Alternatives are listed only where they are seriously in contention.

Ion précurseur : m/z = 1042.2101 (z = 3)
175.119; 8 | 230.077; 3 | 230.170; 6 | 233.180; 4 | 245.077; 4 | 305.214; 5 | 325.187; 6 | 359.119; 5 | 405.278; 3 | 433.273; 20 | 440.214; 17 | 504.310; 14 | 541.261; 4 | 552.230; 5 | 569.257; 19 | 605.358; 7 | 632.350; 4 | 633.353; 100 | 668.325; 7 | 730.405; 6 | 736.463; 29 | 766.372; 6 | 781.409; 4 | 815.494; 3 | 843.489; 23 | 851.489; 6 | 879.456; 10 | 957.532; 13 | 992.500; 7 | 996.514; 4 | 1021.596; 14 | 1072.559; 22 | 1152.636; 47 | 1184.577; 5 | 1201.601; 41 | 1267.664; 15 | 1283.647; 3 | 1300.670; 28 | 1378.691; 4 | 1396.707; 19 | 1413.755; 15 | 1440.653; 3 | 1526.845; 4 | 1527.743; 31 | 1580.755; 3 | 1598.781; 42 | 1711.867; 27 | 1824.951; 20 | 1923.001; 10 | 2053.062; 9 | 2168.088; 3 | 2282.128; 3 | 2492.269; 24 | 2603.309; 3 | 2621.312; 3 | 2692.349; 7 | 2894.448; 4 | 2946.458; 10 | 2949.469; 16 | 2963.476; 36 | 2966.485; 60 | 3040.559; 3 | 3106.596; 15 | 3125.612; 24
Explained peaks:
  175.119 y1
  736.463 y3
  851.489 y4
  1021.596 y6
  1152.636 y7
  1267.664 y8
  1396.707 y9
  1527.743 y10
  1598.781 y11
  1711.867 y12
  1824.951 y13
  2053.062 y15
  2168.088 y16
  2282.128 y17
  2492.269 y19
  2621.312 y20
  2692.349 y21
  433.273 b1
  504.310 b2
  633.353 b3
  730.405 b4
  843.489 b5
  957.532 b6
  1072.559 b7
  1201.601 b8
  1300.670 b9
  1413.755 b10
  1526.845 b11
  1378.691 y9-18
  2603.309 y20-18
  1184.577 b8-17
  1283.647 b9-17
  405.278 a1
  605.358 a3
  815.494 a5
  230.077 ND internal
  245.077 DE internal
  325.187 PLN internal
  359.119 NDE internal
  440.214 PLND internal
  569.257 PLNDE internal
  668.325 PLNDEV internal
  305.214 intact tag
Match: [TMTpro]-QAEPLNDEVLLAMEDMGLDK[TMTpro]ER
Confidence in the match: 0.99
Monoisotopic mass: 3123.6077 Da
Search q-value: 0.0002
Organism: Rattus norvegicus

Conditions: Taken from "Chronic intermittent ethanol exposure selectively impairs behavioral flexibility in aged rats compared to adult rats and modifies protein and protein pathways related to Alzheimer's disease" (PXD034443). Species of origin: Rattus norvegicus. Experimental condition: material: hippocampus; time: aged (70 weeks old at start); tmt mix: ethanol gavage and water gavage rats; fraction: 16. For digestion, trypsin was used. The spectra were recorded on Q Exactive HF.